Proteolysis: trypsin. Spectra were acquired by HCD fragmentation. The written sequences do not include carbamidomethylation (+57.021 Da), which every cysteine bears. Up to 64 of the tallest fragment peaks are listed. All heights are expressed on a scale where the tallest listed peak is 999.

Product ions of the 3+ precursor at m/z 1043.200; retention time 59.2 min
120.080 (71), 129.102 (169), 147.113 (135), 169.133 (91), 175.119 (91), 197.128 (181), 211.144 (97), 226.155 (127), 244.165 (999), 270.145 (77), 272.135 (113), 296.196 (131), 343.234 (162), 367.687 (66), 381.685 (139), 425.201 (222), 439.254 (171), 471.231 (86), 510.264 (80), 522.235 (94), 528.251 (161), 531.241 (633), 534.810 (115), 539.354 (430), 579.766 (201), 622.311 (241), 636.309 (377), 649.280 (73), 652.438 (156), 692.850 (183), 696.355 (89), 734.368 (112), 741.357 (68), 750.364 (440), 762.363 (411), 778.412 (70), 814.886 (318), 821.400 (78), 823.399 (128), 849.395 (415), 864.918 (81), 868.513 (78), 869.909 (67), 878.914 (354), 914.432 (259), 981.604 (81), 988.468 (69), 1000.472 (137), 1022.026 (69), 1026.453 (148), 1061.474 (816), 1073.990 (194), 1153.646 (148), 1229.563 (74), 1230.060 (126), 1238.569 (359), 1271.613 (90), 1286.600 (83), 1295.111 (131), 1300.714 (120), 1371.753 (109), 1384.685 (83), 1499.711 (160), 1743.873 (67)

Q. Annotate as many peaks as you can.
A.
147.11  y1 +K
244.17  y2 +P
343.23  y3 +V
539.35  y5 +PV
652.44  y6 +L
868.51  y8 +TD
981.60  y9 +L
1153.65  y11 +GD
1300.71  y12 +F
1371.75  y13 +A
1743.87  y16 +DEQ
272.14  b2 +RN(deam)
471.23  b5 +GAA
528.25  b6 +G
762.36  b8 +PH
381.69  b8++
849.40  b9 +S
425.20  b9++
1061.47  b11 +PD
531.24  b11++
579.77  b12++ +P
1271.61  b13 +L
636.31  b13++
1384.69  b14 +L
692.85  b14++
1499.71  b15 +D
750.36  b15++
814.89  b16++ +E
878.91  b17++ +Q
914.43  b18++ +A
1073.99  b21++ +FGD
1238.57  b24++ +LTD
1295.11  b25++ +L
129.10  y1-H2O
226.16  y2-H2O
522.24  b11-H2O++
741.36  b15-H2O++
869.91  b17-H2O++
1229.56  b24-H2O++
1230.06  b24-NH3++
1286.60  b25-NH3++
734.37  a8
821.40  a9
169.13  internal PV-CO
197.13  internal PV
211.14  internal PL
296.20  internal PVV
439.25  internal DPLL
696.36  internal PLLDEQ
120.08  immonium F

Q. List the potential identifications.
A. RN(deam)GAAGPHSPDPLLDEQAFGDLTDLPVVPK
Probability: 99%

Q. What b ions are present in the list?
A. b2, b5, b6, b8, b9, b11, b12, b13, b14, b15, b16, b17, b18, b21, b24 and b25.